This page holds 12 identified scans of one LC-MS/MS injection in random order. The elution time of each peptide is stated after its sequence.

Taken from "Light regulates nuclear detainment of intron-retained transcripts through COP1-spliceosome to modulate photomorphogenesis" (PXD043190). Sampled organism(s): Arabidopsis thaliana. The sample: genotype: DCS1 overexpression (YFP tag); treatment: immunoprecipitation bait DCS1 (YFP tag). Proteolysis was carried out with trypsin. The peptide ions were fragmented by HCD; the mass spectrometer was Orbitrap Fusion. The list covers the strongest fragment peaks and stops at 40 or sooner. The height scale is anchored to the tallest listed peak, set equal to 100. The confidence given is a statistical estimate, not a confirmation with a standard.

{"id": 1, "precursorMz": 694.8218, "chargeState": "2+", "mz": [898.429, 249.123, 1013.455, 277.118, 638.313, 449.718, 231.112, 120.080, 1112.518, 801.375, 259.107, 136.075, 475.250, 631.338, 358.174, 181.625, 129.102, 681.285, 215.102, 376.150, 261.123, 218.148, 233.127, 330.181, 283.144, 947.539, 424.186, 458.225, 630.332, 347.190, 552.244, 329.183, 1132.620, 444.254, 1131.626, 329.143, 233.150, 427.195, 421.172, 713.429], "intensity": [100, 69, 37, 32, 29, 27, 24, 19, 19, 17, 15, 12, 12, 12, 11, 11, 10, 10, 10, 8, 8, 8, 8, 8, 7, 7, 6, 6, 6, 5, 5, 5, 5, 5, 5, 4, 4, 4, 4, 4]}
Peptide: EFVDPYYQEAK - confident, 99%
Fragment ions: 218.148 (y2) | 347.190 (y3) | 475.250 (y4) | 638.313 (y5) | 801.375 (y6) | 898.429 (y7) | 449.718 (y7²⁺) | 1013.455 (y8) | 1112.518 (y9) | 277.118 (b2) | 129.102 (y1-H2O) | 329.183 (y3-H2O) | 458.225 (y4-NH3) | 259.107 (b2-H2O) | 358.174 (b3-H2O) | 249.123 (a2) | 215.102 (int. VD) | 233.127 (int. PY-CO) | 261.123 (int. PY) | 329.143 (int. QEA) | 376.150 (int. DPY) | 421.172 (int. YQE) | 424.186 (int. PYY) | 552.244 (int. PYYQ) | 681.285 (int. PYYQE) | 120.080 (imm F) | 136.075 (imm Y)
RT: 61.1 min

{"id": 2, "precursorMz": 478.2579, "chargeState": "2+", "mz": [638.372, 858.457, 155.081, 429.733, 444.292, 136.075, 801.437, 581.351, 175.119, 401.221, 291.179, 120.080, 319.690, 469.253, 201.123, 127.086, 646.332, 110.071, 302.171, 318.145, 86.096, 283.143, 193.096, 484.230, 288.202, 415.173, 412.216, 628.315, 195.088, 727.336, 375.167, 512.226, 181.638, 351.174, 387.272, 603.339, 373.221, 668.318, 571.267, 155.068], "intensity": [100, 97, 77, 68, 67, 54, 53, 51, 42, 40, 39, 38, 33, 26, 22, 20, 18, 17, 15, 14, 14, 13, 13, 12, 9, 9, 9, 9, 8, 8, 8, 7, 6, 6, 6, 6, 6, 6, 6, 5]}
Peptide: PGYGHGVLR - confident, 99%
Fragment ions: 175.119 (y1) | 288.202 (y2) | 387.272 (y3) | 444.292 (y4) | 581.351 (y5) | 291.179 (y5²⁺) | 638.372 (y6) | 319.690 (y6²⁺) | 801.437 (y7) | 401.221 (y7²⁺) | 858.457 (y8) | 429.733 (y8²⁺) | 155.081 (b2) | 318.145 (b3) | 375.167 (b4) | 512.226 (b5) | 668.318 (b7) | 127.086 (a2) | 484.230 (a5) | 469.253 (parent-H2O²⁺) | 195.088 (int. GH) | 351.174 (int. GHGV) | 415.173 (int. GYGH) | 86.096 (imm L/I) | 110.071 (imm H) | 136.075 (imm Y)
RT: 45.2 min

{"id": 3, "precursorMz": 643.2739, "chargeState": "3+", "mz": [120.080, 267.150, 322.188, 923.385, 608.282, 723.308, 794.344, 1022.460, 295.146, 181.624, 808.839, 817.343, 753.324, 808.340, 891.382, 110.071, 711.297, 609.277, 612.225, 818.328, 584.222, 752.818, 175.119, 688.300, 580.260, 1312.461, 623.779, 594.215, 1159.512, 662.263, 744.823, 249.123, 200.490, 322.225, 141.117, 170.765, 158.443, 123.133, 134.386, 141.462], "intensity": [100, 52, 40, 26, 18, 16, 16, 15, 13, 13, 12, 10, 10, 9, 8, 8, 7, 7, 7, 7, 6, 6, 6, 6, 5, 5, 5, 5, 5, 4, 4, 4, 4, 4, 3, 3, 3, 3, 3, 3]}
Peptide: FFEEESHVEAN(deam)GNDFR - confident, 99%
Fragment ions: 175.119 (y1) | 322.188 (y2) | 608.282 (y5) | 723.308 (y6) | 794.344 (y7) | 923.385 (y8) | 1022.460 (y9) | 1159.512 (y10) | 580.260 (y10²⁺) | 623.779 (y11²⁺) | 688.300 (y12²⁺) | 752.818 (y13²⁺) | 817.343 (y14²⁺) | 295.146 (b2) | 808.340 (y14-H2O²⁺) | 808.839 (y14-NH3²⁺) | 267.150 (a2) | 110.071 (imm H) | 120.080 (imm F) | 753.324 (y13²⁺ isotope)
RT: 61.6 min

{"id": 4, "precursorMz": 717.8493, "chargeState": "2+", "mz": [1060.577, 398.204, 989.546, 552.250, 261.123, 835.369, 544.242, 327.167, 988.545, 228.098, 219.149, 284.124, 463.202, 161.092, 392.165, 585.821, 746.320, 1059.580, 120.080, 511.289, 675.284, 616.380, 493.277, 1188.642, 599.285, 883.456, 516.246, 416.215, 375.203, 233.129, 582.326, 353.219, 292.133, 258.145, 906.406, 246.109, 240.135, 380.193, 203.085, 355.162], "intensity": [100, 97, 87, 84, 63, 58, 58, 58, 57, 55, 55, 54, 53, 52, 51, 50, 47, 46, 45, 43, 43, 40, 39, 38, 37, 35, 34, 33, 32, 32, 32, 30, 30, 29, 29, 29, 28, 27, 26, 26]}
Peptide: SASVALAPDAPYMAA - confident, 99%
Fragment ions: 161.092 (y2) | 292.133 (y3) | 552.250 (y5) | 835.369 (y8) | 906.406 (y9) | 246.109 (b3) | 416.215 (b5) | 883.456 (b10) | 228.098 (b3-H2O) | 327.167 (b4-H2O) | 398.204 (b5-H2O) | 511.289 (b6-H2O) | 582.326 (b7-H2O) | 240.135 (int. ASV-H2O) | 258.145 (int. ASV) | 284.124 (int. APD) | 353.219 (int. ALAP) | 355.162 (int. APDA) | 392.165 (int. PYM) | 463.202 (int. APYM) | 544.242 (int. PDAPY) | 675.284 (int. PDAPYM)
RT: 90.4 min

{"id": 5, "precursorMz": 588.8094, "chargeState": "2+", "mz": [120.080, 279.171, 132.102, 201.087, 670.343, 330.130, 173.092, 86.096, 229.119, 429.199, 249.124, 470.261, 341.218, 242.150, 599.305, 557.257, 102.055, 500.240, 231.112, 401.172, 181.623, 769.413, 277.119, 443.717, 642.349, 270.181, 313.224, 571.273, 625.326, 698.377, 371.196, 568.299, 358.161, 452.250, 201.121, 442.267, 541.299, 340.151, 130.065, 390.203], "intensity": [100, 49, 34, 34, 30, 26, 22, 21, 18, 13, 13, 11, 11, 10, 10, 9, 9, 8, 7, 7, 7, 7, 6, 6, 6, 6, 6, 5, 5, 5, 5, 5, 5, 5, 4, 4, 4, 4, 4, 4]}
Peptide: AEEVAGLVEFL - confident, 99%
Fragment ions: 132.102 (y1) | 279.171 (y2) | 201.087 (b2) | 330.130 (b3) | 429.199 (b4) | 500.240 (b5) | 557.257 (b6) | 670.343 (b7) | 769.413 (b8) | 390.203 (y3-H2O) | 173.092 (a2) | 642.349 (a7) | 201.121 (int. EV-CO) | 229.119 (int. EV) | 242.150 (int. AGL) | 249.124 (int. EF-CO) | 270.181 (int. GLV) | 277.119 (int. EF) | 340.151 (int. EEV-H2O) | 341.218 (int. VAGL) | 358.161 (int. EEV) | 86.096 (imm L/I) | 102.055 (imm E) | 120.080 (imm F)
RT: 113.6 min

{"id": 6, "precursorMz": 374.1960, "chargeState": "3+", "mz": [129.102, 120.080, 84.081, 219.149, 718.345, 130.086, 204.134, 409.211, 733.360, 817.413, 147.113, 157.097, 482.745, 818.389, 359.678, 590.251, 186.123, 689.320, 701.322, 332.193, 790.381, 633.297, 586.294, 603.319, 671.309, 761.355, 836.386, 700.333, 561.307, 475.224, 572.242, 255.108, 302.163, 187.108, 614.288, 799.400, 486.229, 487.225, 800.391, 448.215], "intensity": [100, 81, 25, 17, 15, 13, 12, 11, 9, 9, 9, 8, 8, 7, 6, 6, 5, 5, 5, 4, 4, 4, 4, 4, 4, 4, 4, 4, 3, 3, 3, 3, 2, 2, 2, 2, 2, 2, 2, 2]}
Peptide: GVFVDRDGAGK - confident, 99%
Fragment ions: 147.113 (y1) | 204.134 (y2) | 332.193 (y4) | 603.319 (y6) | 302.163 (y6²⁺) | 718.345 (y7) | 359.678 (y7²⁺) | 817.413 (y8) | 409.211 (y8²⁺) | 482.745 (y9²⁺) | 157.097 (b2) | 130.086 (y1-NH3) | 186.123 (y2-H2O) | 187.108 (y2-NH3) | 586.294 (y6-NH3) | 700.333 (y7-H2O) | 701.322 (y7-NH3) | 799.400 (y8-H2O) | 800.391 (y8-NH3) | 129.102 (a2) | 486.229 (int. VDRD) | 84.081 (imm K-NH3) | 120.080 (imm F)
RT: 22.5 min

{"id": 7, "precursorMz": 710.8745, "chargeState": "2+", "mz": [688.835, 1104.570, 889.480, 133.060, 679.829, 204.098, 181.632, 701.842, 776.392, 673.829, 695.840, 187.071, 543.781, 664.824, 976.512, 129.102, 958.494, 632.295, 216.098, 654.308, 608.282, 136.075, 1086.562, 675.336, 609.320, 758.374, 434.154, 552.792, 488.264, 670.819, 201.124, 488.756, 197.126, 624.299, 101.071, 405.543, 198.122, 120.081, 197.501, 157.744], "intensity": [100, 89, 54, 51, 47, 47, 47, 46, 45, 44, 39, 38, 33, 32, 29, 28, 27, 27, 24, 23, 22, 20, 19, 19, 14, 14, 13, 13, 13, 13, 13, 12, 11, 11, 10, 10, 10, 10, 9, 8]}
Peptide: KINFGDTLSQIAN - confident, 99%
Fragment ions: 133.060 (y1) | 204.098 (y2) | 675.336 (b6) | 776.392 (b7) | 889.480 (b8) | 976.512 (b9) | 488.756 (b9²⁺) | 1104.570 (b10) | 552.792 (b10²⁺) | 609.320 (b11²⁺) | 187.071 (y2-NH3) | 758.374 (b7-H2O) | 958.494 (b9-H2O) | 1086.562 (b10-H2O) | 543.781 (b10-H2O²⁺) | 201.124 (int. LS) | 216.098 (int. SQ) | 101.071 (imm Q) | 120.081 (imm F)
RT: 84.5 min

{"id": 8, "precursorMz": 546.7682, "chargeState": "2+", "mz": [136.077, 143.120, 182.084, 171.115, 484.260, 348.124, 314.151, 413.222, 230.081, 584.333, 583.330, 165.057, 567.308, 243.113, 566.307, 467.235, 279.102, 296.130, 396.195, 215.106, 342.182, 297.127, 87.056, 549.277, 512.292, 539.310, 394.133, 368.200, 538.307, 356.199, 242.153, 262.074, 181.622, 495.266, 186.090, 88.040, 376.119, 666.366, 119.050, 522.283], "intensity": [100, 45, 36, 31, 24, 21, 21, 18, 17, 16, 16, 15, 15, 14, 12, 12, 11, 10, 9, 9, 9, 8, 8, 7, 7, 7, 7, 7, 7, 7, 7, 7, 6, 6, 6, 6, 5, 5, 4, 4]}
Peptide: AVANQVVDNY - confident, 99%
Fragment ions: 182.084 (y1) | 296.130 (y2) | 171.115 (b2) | 242.153 (b3) | 356.199 (b4) | 484.260 (b5) | 583.330 (b6) | 279.102 (y2-NH3) | 394.133 (y3-NH3) | 467.235 (b5-NH3) | 566.307 (b6-NH3) | 143.120 (a2) | 186.090 (int. AN) | 215.106 (int. VD) | 230.081 (int. DN) | 243.113 (int. NQ) | 314.151 (int. ANQ) | 342.182 (int. NQV) | 413.222 (int. VANQ) | 87.056 (imm N) | 88.040 (imm D) | 136.077 (imm Y)
RT: 50.9 min

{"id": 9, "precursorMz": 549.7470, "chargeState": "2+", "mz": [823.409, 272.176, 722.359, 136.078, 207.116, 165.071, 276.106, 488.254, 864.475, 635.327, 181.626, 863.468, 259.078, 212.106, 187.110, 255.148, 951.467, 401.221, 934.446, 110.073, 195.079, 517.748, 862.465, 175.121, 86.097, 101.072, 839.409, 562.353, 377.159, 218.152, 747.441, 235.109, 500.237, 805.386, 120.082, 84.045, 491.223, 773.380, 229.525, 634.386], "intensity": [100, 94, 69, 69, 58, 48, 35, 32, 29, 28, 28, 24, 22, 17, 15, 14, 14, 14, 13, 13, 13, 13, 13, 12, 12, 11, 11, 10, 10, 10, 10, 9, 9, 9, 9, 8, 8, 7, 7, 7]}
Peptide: M(ox)QTSFSEPR - confident, 99%
Fragment ions: 175.121 (y1) | 272.176 (y2) | 401.221 (y3) | 488.254 (y4) | 635.327 (y5) | 722.359 (y6) | 823.409 (y7) | 951.467 (y8) | 276.106 (b2) | 377.159 (b3) | 255.148 (y2-NH3) | 934.446 (y8-NH3) | 212.106 (b2-CH4SO) | 259.078 (b2-NH3) | 207.116 (int. SF-CO) | 235.109 (int. SF) | 84.045 (imm E-H2O) | 101.072 (imm Q) | 120.082 (imm F)
RT: 24.4 min

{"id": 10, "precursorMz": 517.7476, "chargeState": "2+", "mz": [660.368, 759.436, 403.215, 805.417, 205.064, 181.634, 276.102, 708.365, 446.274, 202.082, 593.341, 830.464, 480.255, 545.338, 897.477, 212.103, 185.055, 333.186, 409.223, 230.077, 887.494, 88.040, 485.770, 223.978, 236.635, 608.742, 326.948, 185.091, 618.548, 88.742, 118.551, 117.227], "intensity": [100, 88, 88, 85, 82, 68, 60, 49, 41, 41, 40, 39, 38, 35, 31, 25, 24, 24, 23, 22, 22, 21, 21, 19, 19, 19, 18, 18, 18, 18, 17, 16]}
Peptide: NDPDLASFR - confident, 99%
Fragment ions: 409.223 (y3) | 480.255 (y4) | 593.341 (y5) | 708.365 (y6) | 805.417 (y7) | 403.215 (y7²⁺) | 230.077 (b2) | 202.082 (a2) | 88.040 (imm D)
RT: 49.0 min

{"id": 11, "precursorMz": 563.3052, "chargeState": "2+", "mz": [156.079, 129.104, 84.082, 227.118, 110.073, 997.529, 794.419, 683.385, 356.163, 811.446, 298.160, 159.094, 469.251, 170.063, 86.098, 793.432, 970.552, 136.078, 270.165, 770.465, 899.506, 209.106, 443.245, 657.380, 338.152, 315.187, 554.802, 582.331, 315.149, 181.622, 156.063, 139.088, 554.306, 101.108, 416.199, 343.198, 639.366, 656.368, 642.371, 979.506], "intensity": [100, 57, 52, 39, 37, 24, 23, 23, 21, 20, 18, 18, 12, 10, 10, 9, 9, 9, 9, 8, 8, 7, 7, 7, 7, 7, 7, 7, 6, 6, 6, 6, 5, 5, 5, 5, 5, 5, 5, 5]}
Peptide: KWQTLIEAH - confident, 99%
Fragment ions: 156.079 (y1) | 227.118 (y2) | 356.163 (y3) | 469.251 (y4) | 582.331 (y5) | 683.385 (y6) | 811.446 (y7) | 997.529 (y8) | 315.187 (b2) | 443.245 (b3) | 657.380 (b5) | 770.465 (b6) | 899.506 (b7) | 970.552 (b8) | 209.106 (y2-H2O) | 338.152 (y3-H2O) | 793.432 (y7-H2O) | 794.419 (y7-NH3) | 979.506 (y8-H2O) | 298.160 (b2-NH3) | 639.366 (b5-H2O) | 101.108 (a1) | 554.306 (parent-H2O²⁺) | 554.802 (parent-NH3²⁺) | 315.149 (int. WQ) | 416.199 (int. WQT) | 84.082 (imm K-NH3) | 86.098 (imm L/I) | 110.073 (imm H) | 159.094 (imm W)
RT: 49.3 min

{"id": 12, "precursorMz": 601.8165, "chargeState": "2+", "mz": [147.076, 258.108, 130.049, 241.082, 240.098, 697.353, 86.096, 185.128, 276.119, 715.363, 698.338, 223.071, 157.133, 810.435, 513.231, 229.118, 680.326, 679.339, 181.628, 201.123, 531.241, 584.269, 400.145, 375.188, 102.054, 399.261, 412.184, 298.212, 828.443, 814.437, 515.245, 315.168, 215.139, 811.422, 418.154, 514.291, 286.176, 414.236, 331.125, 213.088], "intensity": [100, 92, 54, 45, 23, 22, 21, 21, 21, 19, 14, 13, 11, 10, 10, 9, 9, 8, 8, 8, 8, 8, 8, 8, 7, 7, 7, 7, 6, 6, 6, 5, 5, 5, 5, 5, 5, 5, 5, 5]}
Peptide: IALTDNSIVEQ - confident, 99%
Fragment ions: 147.076 (y1) | 276.119 (y2) | 375.188 (y3) | 185.128 (b2) | 298.212 (b3) | 399.261 (b4) | 514.291 (b5) | 715.363 (b7) | 828.443 (b8) | 130.049 (y1-NH3) | 258.108 (y2-H2O) | 697.353 (b7-H2O) | 698.338 (b7-NH3) | 810.435 (b8-H2O) | 811.422 (b8-NH3) | 157.133 (a2) | 201.123 (int. SI) | 215.139 (int. LT) | 229.118 (int. VE) | 286.176 (int. ALT) | 315.168 (int. NSI) | 331.125 (int. TDN) | 414.236 (int. NSIV) | 418.154 (int. TDNS) | 86.096 (imm L/I) | 102.054 (imm E)
RT: 74.4 min